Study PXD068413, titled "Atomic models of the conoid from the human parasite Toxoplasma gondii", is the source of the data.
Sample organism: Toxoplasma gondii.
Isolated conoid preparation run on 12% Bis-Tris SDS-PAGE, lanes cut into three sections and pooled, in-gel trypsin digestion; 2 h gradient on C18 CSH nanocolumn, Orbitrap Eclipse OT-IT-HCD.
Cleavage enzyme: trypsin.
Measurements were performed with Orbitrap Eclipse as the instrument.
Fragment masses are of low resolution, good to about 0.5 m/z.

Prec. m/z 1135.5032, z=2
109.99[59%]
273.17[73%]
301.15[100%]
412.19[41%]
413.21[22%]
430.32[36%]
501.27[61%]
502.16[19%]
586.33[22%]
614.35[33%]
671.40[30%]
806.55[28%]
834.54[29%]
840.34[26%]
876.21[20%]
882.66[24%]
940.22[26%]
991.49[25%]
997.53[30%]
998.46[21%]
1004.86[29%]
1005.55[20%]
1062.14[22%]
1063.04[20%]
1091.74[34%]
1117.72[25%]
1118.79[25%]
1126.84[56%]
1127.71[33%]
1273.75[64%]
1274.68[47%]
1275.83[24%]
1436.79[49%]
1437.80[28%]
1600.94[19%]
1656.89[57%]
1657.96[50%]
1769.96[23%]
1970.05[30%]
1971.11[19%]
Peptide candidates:
#1 HYEALGYYPNRVTNAEEDE - confident, 99%
Modified residues: none; Formula: C99H140N26O36; Calculated monoisotopic mass: 2268.9924 Da; Mass error: -0.2 ppm; Backbone bonds with an ion: 11 of 18; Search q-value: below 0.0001; From protein: NADH-ubiquinone reductase complex 1 MLRQ subunit (TGME49_306670, A0A125YY21); Protein's organism: Toxoplasma gondii; Observed mass: 2268.992 Da; Order taken from the database: H1-Y2, P9-N14, A15-E16
Fragment annotation: a2 (273.17) | b2 (301.15) | b3-H2O (412.19) | b3 (430.32) | b4 (501.27) | b4 isotope (502.16) | a5 (586.33) | b5 (614.35) | b6 (671.40) | a7 (806.55) | b7 (834.54) | b14++ (840.34) | b16++ (940.22) | b8 (997.53) | b8 isotope (998.46) | b17++ (1004.86) | b18++ (1062.14) | p-H2O++ (1126.84) | y11 (1273.75) | y11 isotope (1274.68) | y12 (1436.79) | y12 isotope (1437.80) | y14 (1656.89) | y14 isotope (1657.96) | y15 (1769.96) | y17 (1970.05) | y17 isotope (1971.11)